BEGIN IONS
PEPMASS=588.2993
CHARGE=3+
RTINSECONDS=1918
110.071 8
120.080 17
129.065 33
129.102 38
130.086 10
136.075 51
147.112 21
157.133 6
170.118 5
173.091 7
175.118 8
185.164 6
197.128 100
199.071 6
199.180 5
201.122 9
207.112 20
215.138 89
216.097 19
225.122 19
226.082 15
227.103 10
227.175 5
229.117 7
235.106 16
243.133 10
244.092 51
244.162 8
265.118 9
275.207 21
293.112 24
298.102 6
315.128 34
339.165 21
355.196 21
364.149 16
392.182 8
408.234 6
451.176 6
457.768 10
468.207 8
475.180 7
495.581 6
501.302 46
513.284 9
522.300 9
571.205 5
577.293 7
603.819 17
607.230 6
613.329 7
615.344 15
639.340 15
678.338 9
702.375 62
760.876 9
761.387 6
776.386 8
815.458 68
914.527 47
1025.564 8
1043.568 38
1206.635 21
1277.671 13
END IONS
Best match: EINEAYEVLSNPEKK
Conf.: 99%
Bond coverage: 11 of 14 | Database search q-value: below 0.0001 | Residues whose order the peaks leave open: E1-I2, N3-E4, P12-E13
Fragment matches:
- 129.10: y1-H2O
- 130.09: y1-NH3
- 136.08: imm. Y
- 147.11: y1
- 201.12: int(LS)
- 207.11: int(AY-CO)
- 215.14: a2
- 216.10: int(NE-CO)
- 225.12: b2-H2O
- 226.08: int(NE-H2O)
- 227.10: int(PE)
- 229.12: int(EV)
- 235.11: int(AY)
- 243.13: b2
- 244.09: int(NE)
- 265.12: int(YE-CO)
- 275.21: y2
- 293.11: int(YE)
- 315.13: int(NEA)
- 339.17: b3-H2O
- 355.20: int(PEK)
- 364.15: int(EAY)
- 392.18: int(YEV)
- 408.23: y7(2+)
- 457.77: y8(2+)
- 468.21: b4-H2O
- 501.30: y4
- 513.28: y9-H2O(2+)
- 603.82: y10(2+)
- 615.34: y5
- 639.34: y11(2+)
- 702.38: y6
- 760.88: y13(2+)
- 815.46: y7
- 914.53: y8
- 1025.56: y9-H2O
- 1043.57: y9
- 1206.64: y10
- 1277.67: y11

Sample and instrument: The protease here was trypsin. Data were collected with HCD fragmentation on Orbitrap Exploris 480.